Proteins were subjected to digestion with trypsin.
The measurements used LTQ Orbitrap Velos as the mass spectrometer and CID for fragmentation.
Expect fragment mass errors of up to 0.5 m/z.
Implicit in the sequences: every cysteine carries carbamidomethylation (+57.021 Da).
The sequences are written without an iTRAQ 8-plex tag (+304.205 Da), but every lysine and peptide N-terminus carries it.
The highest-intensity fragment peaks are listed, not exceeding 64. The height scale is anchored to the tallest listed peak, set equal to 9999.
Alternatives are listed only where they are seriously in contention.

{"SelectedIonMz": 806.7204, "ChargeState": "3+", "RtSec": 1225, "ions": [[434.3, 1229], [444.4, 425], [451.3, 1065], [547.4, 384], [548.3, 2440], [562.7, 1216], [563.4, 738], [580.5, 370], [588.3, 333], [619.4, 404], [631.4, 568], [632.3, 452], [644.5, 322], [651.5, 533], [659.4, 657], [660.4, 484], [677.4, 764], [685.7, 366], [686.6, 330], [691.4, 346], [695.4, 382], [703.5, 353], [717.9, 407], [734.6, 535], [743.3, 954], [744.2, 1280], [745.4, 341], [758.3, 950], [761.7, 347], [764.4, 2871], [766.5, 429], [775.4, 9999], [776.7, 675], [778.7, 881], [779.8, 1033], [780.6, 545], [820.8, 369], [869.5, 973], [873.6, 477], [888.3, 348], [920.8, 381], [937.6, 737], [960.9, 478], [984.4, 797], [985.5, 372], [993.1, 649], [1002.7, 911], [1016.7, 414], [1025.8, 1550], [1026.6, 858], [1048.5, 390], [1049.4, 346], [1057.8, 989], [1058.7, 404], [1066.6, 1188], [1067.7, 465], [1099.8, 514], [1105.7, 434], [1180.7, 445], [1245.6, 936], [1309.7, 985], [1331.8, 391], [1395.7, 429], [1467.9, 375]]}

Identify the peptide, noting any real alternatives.
EYQRQDYM(ox)DAM(ox)AEK (0.99)

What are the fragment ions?
775.4 (b9²⁺) | 434.3 (b1) | 562.7 (b6²⁺) | 451.3 (y1) | 869.5 (y5) | 993.1 (y13²⁺) | 651.5 (y3) | 717.9 (b8²⁺) | 580.5 (y2) | 644.5 (b7²⁺)

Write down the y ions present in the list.
y1, y2, y3, y5 and y13.

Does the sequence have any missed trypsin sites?
Count: 1. Location: after R4.

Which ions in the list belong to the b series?
b1, b6, b7, b8 and b9.